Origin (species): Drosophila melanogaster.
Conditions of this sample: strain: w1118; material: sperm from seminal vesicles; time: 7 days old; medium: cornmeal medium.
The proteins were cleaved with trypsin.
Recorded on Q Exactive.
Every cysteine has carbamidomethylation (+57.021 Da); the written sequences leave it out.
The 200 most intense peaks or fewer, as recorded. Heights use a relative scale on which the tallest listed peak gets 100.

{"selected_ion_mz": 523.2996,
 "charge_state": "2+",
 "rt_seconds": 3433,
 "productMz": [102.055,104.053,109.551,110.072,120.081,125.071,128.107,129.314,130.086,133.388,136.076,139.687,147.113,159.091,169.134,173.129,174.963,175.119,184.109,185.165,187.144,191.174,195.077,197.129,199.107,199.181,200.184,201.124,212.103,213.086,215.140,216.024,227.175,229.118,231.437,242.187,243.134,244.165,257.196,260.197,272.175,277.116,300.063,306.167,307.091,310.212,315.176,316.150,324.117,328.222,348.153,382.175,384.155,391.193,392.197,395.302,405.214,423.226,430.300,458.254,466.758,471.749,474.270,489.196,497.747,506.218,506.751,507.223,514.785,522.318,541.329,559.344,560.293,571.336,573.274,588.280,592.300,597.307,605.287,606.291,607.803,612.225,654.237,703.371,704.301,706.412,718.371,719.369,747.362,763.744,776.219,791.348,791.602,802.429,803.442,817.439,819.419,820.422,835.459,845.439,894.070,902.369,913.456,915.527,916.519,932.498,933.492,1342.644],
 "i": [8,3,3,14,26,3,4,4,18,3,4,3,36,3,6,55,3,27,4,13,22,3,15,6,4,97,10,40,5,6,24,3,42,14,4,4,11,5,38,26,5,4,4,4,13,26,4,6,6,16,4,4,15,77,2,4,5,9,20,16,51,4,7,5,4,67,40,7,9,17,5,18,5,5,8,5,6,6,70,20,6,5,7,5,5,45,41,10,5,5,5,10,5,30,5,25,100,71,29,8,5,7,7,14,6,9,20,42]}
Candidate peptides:
1. LLTLVN(deam)SER [firm, 99%]
Modifications: deamidation on N6
Explained intensity: 44%
Cleavages seen: 7 of 8
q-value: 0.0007
Observed mass: 1044.585 Da
Residues whose order the peaks leave open: S7-E8
What each peak is:
175.119  y1
391.193  y3
506.218  y4
605.287  y5
718.371  y6
819.419  y7
932.498  y8
466.758  y8^2+
227.175  b2
328.222  b3
489.196  y4-NH3
310.212  b3-H2O
199.181  a2
514.785  precursor-NH3^2+
102.055  immonium E
200.184  a2 iso1
392.197  y3 iso1
507.223  y4 iso1
606.291  y5 iso1
719.369  y6 iso1
820.422  y7 iso1